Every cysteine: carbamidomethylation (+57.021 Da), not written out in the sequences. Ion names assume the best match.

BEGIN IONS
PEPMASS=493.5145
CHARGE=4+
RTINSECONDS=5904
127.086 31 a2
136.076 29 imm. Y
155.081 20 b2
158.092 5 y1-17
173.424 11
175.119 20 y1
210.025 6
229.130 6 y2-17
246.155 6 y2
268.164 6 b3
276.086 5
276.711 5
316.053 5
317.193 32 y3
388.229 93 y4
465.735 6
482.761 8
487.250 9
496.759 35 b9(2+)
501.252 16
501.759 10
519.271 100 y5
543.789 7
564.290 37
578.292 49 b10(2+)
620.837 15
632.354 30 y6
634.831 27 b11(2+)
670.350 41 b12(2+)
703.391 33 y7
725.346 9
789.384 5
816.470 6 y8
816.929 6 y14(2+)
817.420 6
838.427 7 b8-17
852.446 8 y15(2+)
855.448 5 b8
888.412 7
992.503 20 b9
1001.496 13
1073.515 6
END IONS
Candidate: GPLASSWRHYIAIMAAAR
Estimated confidence: firm
Explained intensity: 77%; Source protein: Sestrin-2 (SESN2, P58004); Protein positions: 105-122; Taxon: Homo sapiens; Measured neutral mass: 1970.029 Da; Cleavage: one end was not made by the enzyme; Stretches of unproven order: G1-P2, S5-R8

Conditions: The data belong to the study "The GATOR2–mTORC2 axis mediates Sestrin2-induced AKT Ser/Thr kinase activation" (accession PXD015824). The sample originates from Homo sapiens. Conditions of this sample: strain: HepG2; material: cell lysate; extract: anti-Flag pull-down; time: 24 h after adenovirus. Proteolytic enzyme: trypsin. Fragment spectra were generated by HCD and measured on Orbitrap Fusion.